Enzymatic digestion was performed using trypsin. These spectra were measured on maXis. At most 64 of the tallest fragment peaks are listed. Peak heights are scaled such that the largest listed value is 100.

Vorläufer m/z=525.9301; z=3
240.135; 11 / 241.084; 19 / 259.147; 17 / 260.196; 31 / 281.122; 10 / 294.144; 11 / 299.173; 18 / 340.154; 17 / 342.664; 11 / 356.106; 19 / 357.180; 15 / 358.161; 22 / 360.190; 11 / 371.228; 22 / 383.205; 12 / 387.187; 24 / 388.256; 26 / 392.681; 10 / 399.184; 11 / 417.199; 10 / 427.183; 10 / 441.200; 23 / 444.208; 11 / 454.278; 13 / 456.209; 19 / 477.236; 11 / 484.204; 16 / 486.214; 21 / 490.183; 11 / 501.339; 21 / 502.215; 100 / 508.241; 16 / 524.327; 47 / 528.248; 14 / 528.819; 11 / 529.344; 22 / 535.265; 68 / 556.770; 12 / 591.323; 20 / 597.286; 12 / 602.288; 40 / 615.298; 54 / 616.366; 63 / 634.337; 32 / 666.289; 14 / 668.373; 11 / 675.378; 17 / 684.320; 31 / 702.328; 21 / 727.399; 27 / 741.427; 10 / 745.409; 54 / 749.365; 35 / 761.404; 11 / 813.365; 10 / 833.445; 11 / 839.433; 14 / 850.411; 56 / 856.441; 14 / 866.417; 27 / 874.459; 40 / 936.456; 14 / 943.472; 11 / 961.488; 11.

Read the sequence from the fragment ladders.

With m/z 525.9301 and charge 3+, the precursor has a neutral mass of 1574.768 Da.

y ladder, read from the C-terminal end, beginning with water plus a proton (19.018):
y2 260.196: +241.178 = a gap consistent with K + L/I
y3 388.256: +128.060 = Q
y4 501.339: +113.083 = L/I
y5 616.366: +115.027 = D
y6 745.409: +129.043 = E
y7 874.459: +129.050 = E
y8 961.488: +87.029 = S
Between the last y ion and the whole peptide (MH+): 614.29 = a gap (residues unknown)

b-ion series, N-terminus onward, starting at 1.007 (a proton):
b? 387.187: +386.180 = a gap (residues unknown)
b? 502.215: +115.028 = D
b? 615.298: +113.083 = L/I
b? 702.328: +87.030 = S

Sequence with mass gaps: (386.180 Da)DLSEEDLQ(241.178 Da). Read L as L or I.

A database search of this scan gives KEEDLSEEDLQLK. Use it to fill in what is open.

Gap 386.180 -> KEE (386.180)
Gap 241.178 -> LK (241.179)
Whole peptide: calculated 1574.768 Da, measured 1574.768.

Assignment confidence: 0.99
Fragment matches: 260.196 is y2, 388.256 is y3, 501.339 is y4, 616.366 is y5, 745.409 is y6, 874.459 is y7, 961.488 is y8, 387.187 is b3, 502.215 is b4, 615.298 is b5, 702.328 is b6, 371.228 is y3-NH3, 727.399 is y6-H2O, 856.441 is y7-H2O, 943.472 is y8-H2O, 240.135 is b2-H2O, 484.204 is b4-H2O, 597.286 is b5-H2O, 684.320 is b6-H2O, 342.664 is b6-H2O++, 813.365 is b7-H2O, 358.161 is int EDL